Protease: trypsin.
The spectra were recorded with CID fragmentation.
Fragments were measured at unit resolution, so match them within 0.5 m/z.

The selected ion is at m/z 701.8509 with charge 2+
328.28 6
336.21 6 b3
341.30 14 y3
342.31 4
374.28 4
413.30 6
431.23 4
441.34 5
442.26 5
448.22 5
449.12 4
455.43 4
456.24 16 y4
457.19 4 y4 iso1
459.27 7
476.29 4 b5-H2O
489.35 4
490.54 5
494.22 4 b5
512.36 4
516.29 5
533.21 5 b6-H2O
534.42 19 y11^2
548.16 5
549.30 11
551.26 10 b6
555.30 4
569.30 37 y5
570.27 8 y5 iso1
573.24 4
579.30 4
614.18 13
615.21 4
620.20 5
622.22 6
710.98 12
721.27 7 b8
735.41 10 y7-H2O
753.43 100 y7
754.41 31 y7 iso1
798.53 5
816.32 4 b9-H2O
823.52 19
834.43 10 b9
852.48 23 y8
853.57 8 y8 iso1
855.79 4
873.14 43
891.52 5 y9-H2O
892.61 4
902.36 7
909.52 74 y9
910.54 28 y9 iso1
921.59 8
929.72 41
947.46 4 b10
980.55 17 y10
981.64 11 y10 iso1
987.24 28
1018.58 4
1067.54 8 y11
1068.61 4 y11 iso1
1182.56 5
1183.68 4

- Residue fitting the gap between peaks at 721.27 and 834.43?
  Gap 113.16: leucine or isoleucine (L/I), residue mass 113.08.

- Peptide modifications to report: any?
  Negative.

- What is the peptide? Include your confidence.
  GYDSAGVAILDHGK
Probability correct: 99%

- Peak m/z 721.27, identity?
  The ion b8 accounts for m/z 721.27: the first 8 residues (GYDSAGVA), charge 1+.

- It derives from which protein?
  Glutamine--fructose-6-phosphate aminotransferase [isomerizing] (glmS, A0A1Z3N4T2, Bdellovibrio bacteriovorus), residues 28 to 41.